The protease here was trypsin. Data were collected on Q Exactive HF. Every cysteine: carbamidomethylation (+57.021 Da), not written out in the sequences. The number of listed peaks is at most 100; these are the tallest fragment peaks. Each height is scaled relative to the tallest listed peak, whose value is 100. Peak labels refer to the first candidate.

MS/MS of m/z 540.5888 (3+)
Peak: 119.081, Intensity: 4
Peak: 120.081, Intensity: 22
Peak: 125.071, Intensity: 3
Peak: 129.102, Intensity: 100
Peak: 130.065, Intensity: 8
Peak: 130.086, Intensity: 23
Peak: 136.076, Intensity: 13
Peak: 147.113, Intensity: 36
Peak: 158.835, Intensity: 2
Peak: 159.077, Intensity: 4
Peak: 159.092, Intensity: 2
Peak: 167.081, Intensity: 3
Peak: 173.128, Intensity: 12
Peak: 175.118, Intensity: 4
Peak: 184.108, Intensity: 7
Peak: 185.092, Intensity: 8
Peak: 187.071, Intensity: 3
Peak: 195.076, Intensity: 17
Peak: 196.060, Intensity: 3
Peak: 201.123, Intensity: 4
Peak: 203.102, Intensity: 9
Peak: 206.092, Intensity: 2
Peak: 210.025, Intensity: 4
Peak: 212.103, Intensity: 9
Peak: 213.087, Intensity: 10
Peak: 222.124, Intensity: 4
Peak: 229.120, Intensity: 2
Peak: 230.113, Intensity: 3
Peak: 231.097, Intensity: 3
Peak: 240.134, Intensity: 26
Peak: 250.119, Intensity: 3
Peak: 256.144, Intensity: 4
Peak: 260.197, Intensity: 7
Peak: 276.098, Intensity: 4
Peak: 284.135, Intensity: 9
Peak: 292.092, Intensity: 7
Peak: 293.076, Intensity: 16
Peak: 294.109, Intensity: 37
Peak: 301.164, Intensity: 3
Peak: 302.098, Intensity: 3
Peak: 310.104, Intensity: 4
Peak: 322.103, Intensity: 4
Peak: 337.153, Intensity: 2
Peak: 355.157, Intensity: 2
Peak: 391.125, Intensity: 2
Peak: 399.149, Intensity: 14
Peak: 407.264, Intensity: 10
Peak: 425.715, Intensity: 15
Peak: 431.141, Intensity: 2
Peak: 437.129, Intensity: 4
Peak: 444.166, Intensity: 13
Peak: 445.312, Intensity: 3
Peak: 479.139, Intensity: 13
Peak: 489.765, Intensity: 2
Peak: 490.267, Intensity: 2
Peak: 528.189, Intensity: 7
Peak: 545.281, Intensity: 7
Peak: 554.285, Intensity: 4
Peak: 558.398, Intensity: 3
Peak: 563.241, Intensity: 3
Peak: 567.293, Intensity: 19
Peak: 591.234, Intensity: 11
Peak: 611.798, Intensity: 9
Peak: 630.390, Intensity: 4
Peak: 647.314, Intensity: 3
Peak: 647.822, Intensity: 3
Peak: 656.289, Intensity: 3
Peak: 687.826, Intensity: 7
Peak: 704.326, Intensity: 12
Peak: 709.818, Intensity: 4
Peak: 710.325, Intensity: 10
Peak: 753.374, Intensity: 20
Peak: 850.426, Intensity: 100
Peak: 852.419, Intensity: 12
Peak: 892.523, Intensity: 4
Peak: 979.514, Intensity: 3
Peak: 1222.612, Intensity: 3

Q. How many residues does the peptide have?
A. A total of 13 residues.

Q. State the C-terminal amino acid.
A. Lysine (K)

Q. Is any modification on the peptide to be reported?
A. No, there is none to report.

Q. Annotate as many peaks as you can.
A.
  147.11 y(1)
  260.20 y(2)
  407.26 y(3)
  567.29 y(4)
  753.37 y(5)
  850.43 y(6)
  425.72 y(6)^2
  489.77 y(7)^2
  554.29 y(8)^2
  611.80 y(9)^2
  647.31 y(10)^2
  212.10 b(2)
  129.10 y(1)-H2O
  130.09 y(1)-NH3
  545.28 y(8)-H2O^2
  195.08 b(2)-NH3
  310.10 b(3)-NH3
  184.11 a(2)
  159.08 DA-CO internal
  185.09 PD-CO internal
  187.07 DA internal
  213.09 PD internal
  302.10 DAD internal
  399.15 PDAD internal
  431.14 DADE internal
  444.17 PWC internal
  528.19 PDADE internal
  591.23 PWCF internal
  656.29 PDADEK internal
  120.08 imm. F
  159.09 imm. W
  490.27 y(7)^2 13C

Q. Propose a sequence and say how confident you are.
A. {"NPDADEKPWCFIK": "very strong"}

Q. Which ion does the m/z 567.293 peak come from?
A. m/z 567.293 is assigned as y(4), that is, the last 4 residues (CFIK), charge 1+.

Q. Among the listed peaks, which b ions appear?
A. b2.